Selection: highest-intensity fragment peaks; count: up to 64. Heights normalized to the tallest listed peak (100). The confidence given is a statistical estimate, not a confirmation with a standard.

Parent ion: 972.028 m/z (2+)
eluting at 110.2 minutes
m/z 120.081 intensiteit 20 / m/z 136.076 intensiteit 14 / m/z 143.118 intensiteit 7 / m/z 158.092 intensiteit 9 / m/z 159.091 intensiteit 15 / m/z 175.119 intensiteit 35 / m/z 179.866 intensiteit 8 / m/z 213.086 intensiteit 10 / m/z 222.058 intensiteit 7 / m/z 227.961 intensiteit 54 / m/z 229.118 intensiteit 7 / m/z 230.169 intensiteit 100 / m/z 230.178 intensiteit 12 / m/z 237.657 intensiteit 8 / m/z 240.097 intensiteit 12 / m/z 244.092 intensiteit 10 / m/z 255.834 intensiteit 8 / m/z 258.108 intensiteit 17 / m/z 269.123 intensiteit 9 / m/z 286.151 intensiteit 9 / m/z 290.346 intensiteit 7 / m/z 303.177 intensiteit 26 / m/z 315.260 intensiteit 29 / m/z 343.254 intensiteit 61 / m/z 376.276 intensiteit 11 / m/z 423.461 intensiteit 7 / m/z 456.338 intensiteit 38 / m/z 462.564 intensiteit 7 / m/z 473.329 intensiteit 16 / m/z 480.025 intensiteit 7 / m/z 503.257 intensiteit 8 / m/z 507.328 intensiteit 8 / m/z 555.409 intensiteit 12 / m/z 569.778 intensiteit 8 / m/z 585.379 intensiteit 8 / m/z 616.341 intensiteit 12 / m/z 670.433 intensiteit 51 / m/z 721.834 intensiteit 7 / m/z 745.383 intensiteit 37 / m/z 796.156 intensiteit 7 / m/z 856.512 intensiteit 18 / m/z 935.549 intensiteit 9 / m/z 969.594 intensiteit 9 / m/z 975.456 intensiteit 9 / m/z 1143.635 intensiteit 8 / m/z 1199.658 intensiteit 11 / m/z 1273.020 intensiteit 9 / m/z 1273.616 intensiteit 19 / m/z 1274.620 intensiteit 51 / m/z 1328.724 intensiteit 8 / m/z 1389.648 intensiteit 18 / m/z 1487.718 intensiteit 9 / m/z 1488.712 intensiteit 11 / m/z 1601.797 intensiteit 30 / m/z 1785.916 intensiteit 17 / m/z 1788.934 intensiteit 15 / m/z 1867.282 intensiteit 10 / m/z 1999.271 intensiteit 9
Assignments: 175.119: y1 +R, 303.177: y2 +Q, 503.257: y4 +AE, 616.341: y5 +L, 745.383: y6 +E, 1273.616: y10, 1487.718: y12 +VD, 343.254: b1 +[+229.1629]-I, 456.338: b2 +L, 555.409: b3 +V, 670.433: b4 +D, 856.512: b5 +W, 969.594: b6 +I, 158.092: y1-NH3, 286.151: y2-NH3, 315.260: a1, 159.091: immonium W, 230.169: intact tag, 1488.712: y12 iso1
Candidate: [+229.1629]-ILVDWINDELAEQR (0.99)
Chemical formula: C84[13C]4H140N21[15N]O27
Share of listed intensity explained: 50%
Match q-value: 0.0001
From protein: GH23568p (parvin, Q9VWD0)
Location: 95-108
Species: Drosophila melanogaster
Precursor neutral mass: 1942.041 Da

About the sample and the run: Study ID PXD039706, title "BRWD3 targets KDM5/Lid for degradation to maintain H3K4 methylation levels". The sample originates from Drosophila melanogaster. Conditions of this sample: material: embryos; time: 18-24 h after egg laying; extract: anti-HA immunoprecipitation; mixed conditions: BRWD3-HA IP and Oregon-R control IP, 3 replicates each. The proteins had been digested by trypsin. For these measurements the instrument was Orbitrap Fusion and fragmentation was done by HCD.